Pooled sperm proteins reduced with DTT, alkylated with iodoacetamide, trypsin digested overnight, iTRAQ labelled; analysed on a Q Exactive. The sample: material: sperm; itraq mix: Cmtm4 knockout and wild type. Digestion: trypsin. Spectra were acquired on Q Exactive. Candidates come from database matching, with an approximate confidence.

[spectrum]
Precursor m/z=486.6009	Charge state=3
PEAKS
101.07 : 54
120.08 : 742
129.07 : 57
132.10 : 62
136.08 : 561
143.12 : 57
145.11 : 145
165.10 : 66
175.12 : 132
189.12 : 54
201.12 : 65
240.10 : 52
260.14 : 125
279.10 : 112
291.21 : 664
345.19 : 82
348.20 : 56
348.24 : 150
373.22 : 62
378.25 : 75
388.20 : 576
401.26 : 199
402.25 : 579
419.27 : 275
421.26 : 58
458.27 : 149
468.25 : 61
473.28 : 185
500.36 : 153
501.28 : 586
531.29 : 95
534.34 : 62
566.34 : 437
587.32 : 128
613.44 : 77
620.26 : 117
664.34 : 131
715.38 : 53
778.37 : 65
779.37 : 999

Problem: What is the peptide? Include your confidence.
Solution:
* [iTRAQ4plex]-DQIYDIFQK[iTRAQ4plex] (0.99)

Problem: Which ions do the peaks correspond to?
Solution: 291.21 -> y1 | 419.27 -> y2 | 566.34 -> y3 | 260.14 -> b1 | 388.20 -> b2 | 501.28 -> b3 | 664.34 -> b4 | 779.37 -> b5 | 401.26 -> y2-H2O | 402.25 -> y2-NH3 | 473.28 -> a3 | 279.10 -> YD internal | 101.07 -> immonium Q | 120.08 -> immonium F | 136.08 -> immonium Y | 145.11 -> cleaved tag

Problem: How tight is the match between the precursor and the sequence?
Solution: Against the calculated m/z of 486.6008, the error is +0.2 ppm.

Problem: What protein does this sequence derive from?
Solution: Eukaryotic initiation factor 4A-I (Eif4a1, P60843), residues 194 to 202.